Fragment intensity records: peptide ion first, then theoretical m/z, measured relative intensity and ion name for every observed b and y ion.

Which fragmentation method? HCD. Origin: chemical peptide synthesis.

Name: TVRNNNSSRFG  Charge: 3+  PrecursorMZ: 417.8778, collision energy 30
	[201.123, 120] = b2
	[223.108, 110] = y2
	[277.140, 30] = y5^2
	[293.159, 30] = b5^2
	[350.180, 20] = b6^2
	[357.224, 40] = b3
	[379.209, 210] = y3
	[466.241, 880] = y4
	[471.267, 170] = b4
	[526.255, 1000] = y9^2
	[553.273, 1000] = y5
	[575.789, 420] = y10^2
	[585.310, 460] = b5
	[667.316, 140] = y6
	[699.353, 120] = b6
	[895.402, 30] = y8

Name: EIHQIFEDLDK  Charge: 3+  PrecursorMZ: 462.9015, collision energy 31
	[147.113, 150] = y1
	[245.629, 60] = y4^2
	[262.140, 340] = y2
	[375.224, 210] = y3
	[380.193, 80] = b3
	[383.685, 20] = y6^2
	[490.251, 1000] = y4
	[508.251, 160] = b4
	[572.785, 30] = y9^2
	[619.293, 390] = y5
	[621.336, 100] = b5
	[766.362, 130] = y6
	[879.446, 10] = y7

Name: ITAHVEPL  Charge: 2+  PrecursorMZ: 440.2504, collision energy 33
	[132.102, 90] = y1
	[215.139, 60] = b2
	[229.155, 1000] = y2
	[326.177, 70] = b6^2
	[358.197, 10] = y3
	[374.703, 40] = b7^2
	[383.708, 20] = y7^2
	[423.235, 310] = b4
	[522.303, 250] = b5
	[594.325, 30] = y5
	[651.346, 380] = b6
	[665.362, 30] = y6
	[748.399, 100] = b7
	[766.409, 70] = y7

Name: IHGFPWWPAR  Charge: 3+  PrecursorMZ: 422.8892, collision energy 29
	[172.108, 150] = y3^2
	[175.119, 270] = y1
	[246.156, 90] = y2
	[251.150, 140] = b2
	[308.172, 130] = b3
	[343.209, 1000] = y3
	[455.240, 230] = b4
	[529.288, 240] = y4
	[552.293, 90] = b5
	[715.367, 20] = y5
	[738.372, 140] = b6

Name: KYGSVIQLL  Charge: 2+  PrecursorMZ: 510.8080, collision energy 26
	[132.102, 290] = y1
	[245.186, 400] = y2
	[292.166, 10] = b2
	[324.689, 120] = b6^2
	[373.245, 60] = y3
	[388.719, 250] = b7^2
	[445.261, 50] = b8^2
	[486.329, 20] = y4
	[535.287, 280] = b5
	[648.372, 430] = b6
	[776.430, 1000] = b7
	[889.514, 390] = b8

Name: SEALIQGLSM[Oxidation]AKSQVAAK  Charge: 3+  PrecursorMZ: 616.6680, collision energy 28
	[147.113, 100] = y1
	[217.082, 520] = b2
	[218.150, 70] = y2
	[288.119, 690] = b3
	[289.187, 60] = y3
	[388.255, 30] = y4
	[401.203, 330] = b4
	[475.260, 20] = y9^2
	[514.287, 80] = b5
	[518.776, 80] = y10^2
	[575.318, 60] = y11^2
	[603.346, 70] = y6
	[603.829, 660] = y12^2
	[642.346, 10] = b6
	[667.858, 830] = y13^2
	[724.401, 1000] = y14^2
	[731.441, 30] = y7
	[780.943, 370] = y15^2
	[802.478, 50] = y8
	[816.461, 650] = y16^2
	[880.982, 20] = y17^2
	[949.514, 20] = y9
	[1036.546, 80] = y10
	[1046.519, 10] = b10
	[1206.651, 80] = y12
	[1334.710, 30] = y13

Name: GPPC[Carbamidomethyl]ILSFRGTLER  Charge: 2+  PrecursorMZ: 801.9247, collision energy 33
	[155.081, 459] = b2
	[175.119, 1000] = y1
	[252.134, 94] = b3
	[412.165, 141] = b4
	[417.246, 47] = y3
	[483.262, 47] = y8^2
	[525.249, 165] = b5
	[539.804, 71] = y9^2
	[575.315, 271] = y5
	[596.346, 71] = y10^2
	[638.333, 188] = b6
	[724.888, 141] = y12^2
	[773.414, 259] = y13^2
	[872.433, 35] = b8
	[965.516, 71] = y8
	[1028.535, 129] = b9
	[1078.600, 71] = y9
	[1299.688, 47] = b12
	[1351.715, 35] = y11
	[1428.730, 400] = b13
	[1448.768, 106] = y12

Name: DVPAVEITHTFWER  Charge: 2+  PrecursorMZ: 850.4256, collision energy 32
	[175.119, 90] = y1
	[215.103, 60] = b2
	[304.162, 40] = y2
	[312.155, 90] = b3
	[383.193, 140] = b4
	[482.261, 30] = b5
	[488.735, 30] = y7^2
	[490.241, 60] = y3
	[545.277, 40] = y8^2
	[609.799, 80] = y9^2
	[637.309, 90] = y4
	[659.333, 190] = y10^2
	[694.852, 100] = y11^2
	[738.357, 190] = y5
	[743.378, 1000] = y12^2
	[792.912, 30] = y13^2
	[825.435, 10] = b8
	[875.416, 300] = y6
	[976.464, 540] = y7
	[1089.548, 310] = y8
	[1218.590, 460] = y9
	[1317.659, 170] = y10
	[1388.696, 110] = y11
	[1485.749, 140] = y12

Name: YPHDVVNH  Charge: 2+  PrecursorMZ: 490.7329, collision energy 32
	[156.077, 630] = y1
	[261.123, 100] = b2
	[270.120, 210] = y2
	[360.675, 1000] = y6^2
	[369.188, 110] = y3
	[398.182, 70] = b3
	[409.201, 470] = y7^2
	[468.257, 120] = y4
	[513.209, 30] = b4
	[583.283, 330] = y5
	[612.278, 50] = b5
	[711.346, 30] = b6
	[720.342, 230] = y6
	[817.395, 50] = y7
	[825.389, 30] = b7

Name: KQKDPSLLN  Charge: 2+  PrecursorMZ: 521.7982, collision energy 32
	[133.061, 880] = y1
	[246.145, 530] = y2
	[257.161, 60] = b2
	[342.687, 90] = b6^2
	[399.229, 640] = b7^2
	[455.771, 480] = b8^2
	[500.283, 270] = b4
	[543.314, 140] = y5
	[684.367, 110] = b6
	[786.436, 170] = y7
	[797.452, 1000] = b7
	[910.536, 260] = b8
	[914.494, 70] = y8